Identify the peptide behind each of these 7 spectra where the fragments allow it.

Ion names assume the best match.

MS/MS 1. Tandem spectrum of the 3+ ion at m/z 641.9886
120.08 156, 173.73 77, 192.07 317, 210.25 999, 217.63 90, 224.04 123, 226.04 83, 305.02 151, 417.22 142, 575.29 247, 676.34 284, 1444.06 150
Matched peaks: y5 = 417.22 | y7 +GT = 575.29 | y8 +T = 676.34
Call: LAGEHGIDLDQVTGTGAGGR
Match probability: 60%

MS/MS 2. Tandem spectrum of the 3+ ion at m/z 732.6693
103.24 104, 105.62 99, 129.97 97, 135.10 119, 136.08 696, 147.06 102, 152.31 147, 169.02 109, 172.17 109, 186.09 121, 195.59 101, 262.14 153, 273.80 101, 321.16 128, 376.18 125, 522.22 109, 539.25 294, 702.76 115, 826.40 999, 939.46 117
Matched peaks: y2 +DK = 262.14 | y3 +N = 376.18 | y4 +Y = 539.25 | y7 +SSI = 826.40 | y8 +I = 939.46 | b3 +GGA = 186.09 | y4-NH3 = 522.22 | Imm-Y = 136.08
Call: GGAYYSDAAC[+71.0371]NLISSIYNDK
Match probability: 90%
Source protein: Probable 6-phospho-beta-glucosidase (licH, P46320)

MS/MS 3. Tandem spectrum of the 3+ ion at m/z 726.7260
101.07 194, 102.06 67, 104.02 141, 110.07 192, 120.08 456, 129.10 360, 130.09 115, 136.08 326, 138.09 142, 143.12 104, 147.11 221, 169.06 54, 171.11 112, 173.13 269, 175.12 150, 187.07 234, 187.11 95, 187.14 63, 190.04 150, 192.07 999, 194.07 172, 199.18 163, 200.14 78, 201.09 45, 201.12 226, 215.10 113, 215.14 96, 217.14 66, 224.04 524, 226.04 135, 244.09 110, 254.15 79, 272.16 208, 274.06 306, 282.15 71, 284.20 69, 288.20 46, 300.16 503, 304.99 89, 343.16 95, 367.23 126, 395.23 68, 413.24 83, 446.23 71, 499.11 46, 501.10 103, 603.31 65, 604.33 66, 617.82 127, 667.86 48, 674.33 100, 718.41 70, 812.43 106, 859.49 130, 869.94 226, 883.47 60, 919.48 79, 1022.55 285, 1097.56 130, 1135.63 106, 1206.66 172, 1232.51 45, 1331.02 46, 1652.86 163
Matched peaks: y1 +K = 147.11 | y5 = 604.33 | y8 +AAL = 859.49 | y9 +Y = 1022.55 | y10 +L = 1135.63 | y11 +A = 1206.66 | y13 2+ +GA = 667.86 | y17 = 1652.86 | y18 2+ +I = 883.47 | b2 +EG = 187.07 | b3 +L = 300.16 | b4 +L = 413.24 | y1-H2O = 129.10 | y1-NH3 = 130.09 | b2-H2O = 169.06 | b3-H2O = 282.15 | b4-H2O = 395.23 | a1 = 102.06 | a3 = 272.16 | internal GLL = 284.20 | Imm-Y = 136.08
Call: EGLLIGSSSGAALYAALEEAKK
Match probability: 99%
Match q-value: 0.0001; Source protein: O-acetylserine dependent cystathionine beta-synthase (mccA, O05393)

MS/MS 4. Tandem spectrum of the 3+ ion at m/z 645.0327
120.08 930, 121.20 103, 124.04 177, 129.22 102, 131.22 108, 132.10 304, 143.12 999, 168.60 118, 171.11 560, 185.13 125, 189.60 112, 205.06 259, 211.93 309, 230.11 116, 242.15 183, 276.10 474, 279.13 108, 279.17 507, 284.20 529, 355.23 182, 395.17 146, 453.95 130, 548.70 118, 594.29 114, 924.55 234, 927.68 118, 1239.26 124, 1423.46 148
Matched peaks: y1 +I = 132.10 | y2 +F = 279.17 | b2 +AV = 171.11 | b3 +L = 284.20 | b4 +A = 355.23 | b10 = 924.55 | a2 = 143.12 | internal LA = 185.13 | internal GM[Oxidation] = 205.06 | internal AGT = 230.11 | internal AGM[Oxidation] = 276.10 | Imm-F = 120.08
Call: AVLAGTLANLLSAAIAGM[Oxidation]FI
Match probability: 90%
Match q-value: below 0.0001; Source protein: Uncharacterized transporter YutK (yutK, O32115)

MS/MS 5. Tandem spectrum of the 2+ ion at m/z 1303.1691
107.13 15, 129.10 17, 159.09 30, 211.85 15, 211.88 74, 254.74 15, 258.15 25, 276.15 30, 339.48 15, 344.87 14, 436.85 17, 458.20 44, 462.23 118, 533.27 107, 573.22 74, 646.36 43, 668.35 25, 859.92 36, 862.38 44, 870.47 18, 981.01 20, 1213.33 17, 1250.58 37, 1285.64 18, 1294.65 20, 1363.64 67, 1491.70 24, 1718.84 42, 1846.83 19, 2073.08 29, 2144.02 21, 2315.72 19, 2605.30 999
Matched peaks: y2 +EK = 276.15 | y3 +W = 462.23 | y4 +A = 533.27 | y5 +L = 646.36 | b4 = 458.20 | b5 +D = 573.22 | b8 +FAA = 862.38 | b12 = 1250.58 | b13 +I = 1363.64 | b14 +Q = 1491.70 | b16 +NL = 1718.84 | b16 2+ = 859.92 | b19 +QLL = 2073.08 | y1-H2O = 129.10 | y2-H2O = 258.15 | y7-NH3 = 870.47 | prec-NH3 2+ = 1294.65 | Imm-W = 159.09
Call: ARDDDFAATSSLIQNLQLLAWEK
Match probability: 99%
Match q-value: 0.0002; Source protein: Putative NAD(P)H nitroreductase YfhC (yfhC, O31571)

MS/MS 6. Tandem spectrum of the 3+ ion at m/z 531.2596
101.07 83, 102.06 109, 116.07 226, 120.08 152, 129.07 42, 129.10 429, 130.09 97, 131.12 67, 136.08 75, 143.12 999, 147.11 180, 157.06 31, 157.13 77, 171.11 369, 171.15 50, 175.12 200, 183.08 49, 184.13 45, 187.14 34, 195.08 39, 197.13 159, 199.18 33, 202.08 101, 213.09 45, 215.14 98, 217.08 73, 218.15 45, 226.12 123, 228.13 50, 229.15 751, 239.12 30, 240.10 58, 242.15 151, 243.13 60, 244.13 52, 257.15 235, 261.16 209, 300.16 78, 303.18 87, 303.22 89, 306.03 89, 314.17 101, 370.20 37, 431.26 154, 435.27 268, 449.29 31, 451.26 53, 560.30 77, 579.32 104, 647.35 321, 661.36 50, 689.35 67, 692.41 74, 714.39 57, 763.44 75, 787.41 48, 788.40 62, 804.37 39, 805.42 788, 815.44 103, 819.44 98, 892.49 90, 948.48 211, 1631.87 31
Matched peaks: y1 +K = 147.11 | y2 +N = 261.16 | y4 +GL = 431.26 | y5 +E = 560.30 | y6 +E = 689.35 | y7 +D = 804.37 | b2 +GL = 171.11 | b7 = 788.40 | y1-H2O = 129.10 | y1-NH3 = 130.09 | y2-NH3 = 244.13 | a2 = 143.12 | internal EGL = 300.16 | Imm-Q = 101.07 | Imm-E = 102.06
Call: GLIQQM[Oxidation]TDEEGLNK
Match probability: 99%
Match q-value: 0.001; Source protein: Tyrosine--tRNA ligase 1 (tyrS1, P22326)

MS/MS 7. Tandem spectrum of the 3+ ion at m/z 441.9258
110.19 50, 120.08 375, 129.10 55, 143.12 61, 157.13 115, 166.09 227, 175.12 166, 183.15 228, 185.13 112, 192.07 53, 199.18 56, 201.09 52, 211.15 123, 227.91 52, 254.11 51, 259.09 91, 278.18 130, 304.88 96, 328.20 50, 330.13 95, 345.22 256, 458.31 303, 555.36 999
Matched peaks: y1 +R = 175.12 | y3 +LG = 345.22 | y4 +L = 458.31 | y5 +P = 555.36 | y5 2+ = 278.18 | b2 +LA = 185.13 | y3-NH3 = 328.20 | a2 = 157.13 | internal PL-CO = 183.15 | internal AE = 201.09 | internal PL = 211.15 | internal EE = 259.09 | internal AEE = 330.13
Call: LAEELNVPLLGR
Match probability: 90%
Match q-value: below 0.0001; Source protein: Iron-sulfur cluster carrier protein (salA, P50863)

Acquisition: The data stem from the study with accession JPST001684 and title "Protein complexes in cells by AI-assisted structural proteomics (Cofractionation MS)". Sample organism: Bacillus subtilis subsp. subtilis str. 168. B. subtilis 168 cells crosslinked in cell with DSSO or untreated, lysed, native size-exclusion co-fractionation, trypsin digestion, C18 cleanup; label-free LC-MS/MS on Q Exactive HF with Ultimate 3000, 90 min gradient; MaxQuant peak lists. The proteins had been digested by trypsin.